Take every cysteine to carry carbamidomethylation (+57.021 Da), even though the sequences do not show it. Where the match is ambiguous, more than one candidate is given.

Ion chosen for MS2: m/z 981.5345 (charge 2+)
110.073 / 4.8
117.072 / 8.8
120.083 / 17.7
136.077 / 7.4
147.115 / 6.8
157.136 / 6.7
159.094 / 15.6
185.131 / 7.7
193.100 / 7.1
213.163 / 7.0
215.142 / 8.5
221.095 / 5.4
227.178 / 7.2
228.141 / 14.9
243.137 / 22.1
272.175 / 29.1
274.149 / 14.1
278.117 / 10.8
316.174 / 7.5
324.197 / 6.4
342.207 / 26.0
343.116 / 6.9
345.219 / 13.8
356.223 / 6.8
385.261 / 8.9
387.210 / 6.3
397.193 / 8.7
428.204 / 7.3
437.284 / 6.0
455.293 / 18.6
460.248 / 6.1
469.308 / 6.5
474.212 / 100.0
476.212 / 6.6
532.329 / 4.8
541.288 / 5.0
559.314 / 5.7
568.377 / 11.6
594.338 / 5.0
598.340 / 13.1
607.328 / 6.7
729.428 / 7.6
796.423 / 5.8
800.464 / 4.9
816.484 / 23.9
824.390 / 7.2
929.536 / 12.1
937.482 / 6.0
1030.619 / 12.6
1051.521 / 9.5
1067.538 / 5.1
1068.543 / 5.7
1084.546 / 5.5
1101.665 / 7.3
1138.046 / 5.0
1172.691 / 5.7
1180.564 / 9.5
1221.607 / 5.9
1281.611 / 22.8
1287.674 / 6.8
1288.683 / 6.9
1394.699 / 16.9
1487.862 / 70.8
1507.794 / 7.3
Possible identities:
  ELVLLLTENIDDNGYLK (confidence 0.99)
Precursor error: +9.5 ppm
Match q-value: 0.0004
From protein: RNA polymerase factor sigma-54 (rpoN, A0AAW9K617)
Protein positions: 114-130
Organism: Carnobacterium maltaromaticum
Observed mass: 1961.054 Da
Annotated peaks: 147.115 [y1]; 594.338 [y5]; 824.390 [y7]; 937.482 [y8]; 1051.521 [y9]; 1180.564 [y10]; 1281.611 [y11]; 1394.699 [y12]; 1507.794 [y13]; 243.137 [b2]; 342.207 [b3]; 455.293 [b4]; 568.377 [b5]; 324.197 [b3-H2O]; 437.284 [b4-H2O]; 215.142 [a2]; 136.077 [Y immonium]
Likely co-fragmented peptide: HVEAGIGFNAANGEWVNMIEAGIVDPTK, 3+, precursor 980.49. Ions: 345.219 [y3]; 460.248 [y4]; 559.314 [y5]; 607.328 [b6]; 729.428 [y7]; 800.464 [y8]; 1067.538 [b11]; 1287.674 [y12]

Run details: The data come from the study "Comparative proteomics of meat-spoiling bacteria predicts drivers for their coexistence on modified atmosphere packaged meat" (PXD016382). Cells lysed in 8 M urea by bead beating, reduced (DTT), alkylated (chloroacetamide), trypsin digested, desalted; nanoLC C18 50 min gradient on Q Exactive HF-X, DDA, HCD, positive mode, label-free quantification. Protein digestion was performed with trypsin. MS2 spectra: HCD, acquired on Q Exactive HF-X.